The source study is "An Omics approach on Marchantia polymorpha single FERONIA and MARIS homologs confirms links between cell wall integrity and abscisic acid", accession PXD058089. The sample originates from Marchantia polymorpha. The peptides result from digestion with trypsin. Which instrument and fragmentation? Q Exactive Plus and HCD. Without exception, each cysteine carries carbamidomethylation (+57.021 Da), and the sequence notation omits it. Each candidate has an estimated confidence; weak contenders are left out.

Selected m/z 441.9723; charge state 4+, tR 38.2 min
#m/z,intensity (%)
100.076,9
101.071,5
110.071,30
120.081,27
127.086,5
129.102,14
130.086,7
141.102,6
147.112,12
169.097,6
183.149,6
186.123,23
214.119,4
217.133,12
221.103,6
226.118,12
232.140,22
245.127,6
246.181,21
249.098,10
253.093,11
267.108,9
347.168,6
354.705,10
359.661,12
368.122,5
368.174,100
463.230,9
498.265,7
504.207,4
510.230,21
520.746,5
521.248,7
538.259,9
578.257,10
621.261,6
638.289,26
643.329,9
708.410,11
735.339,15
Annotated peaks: immonium H = 110.07, y1-H2O = 129.10, y1-NH3 = 130.09, y1 = 147.11, a2 = 186.12, b2 = 214.12, y2 = 246.18, y6++ = 354.71, internal-HDD = 368.12, internal-VEHP = 463.23, y4 = 498.27, y9++ = 538.26, internal-PIHDD = 578.26, y11++ = 643.33
Top candidate: NVEHPIHDDPLHDVK (99%)
Modified residues: none; Chemical formula: C77H117N23O25; Mass error: +0.6 ppm; Explained intensity: 32%; Cleavages seen: 7 of 14; Protein: Uncharacterized protein (AXG93_3903s1030, A0A176VSN3); Position in protein: 12-26; Organism: Marchantia polymorpha; Stretches of unproven order: N1-V2, E3-H4, P5-I6, H7-D9, P10-L11, H12-D13
Probable co-eluting peptide: FPQYDGR [z=2] - y2 = 232.14, b2 = 245.13, y3 = 347.17, y4 = 510.23, y5 = 638.29, y6 = 735.34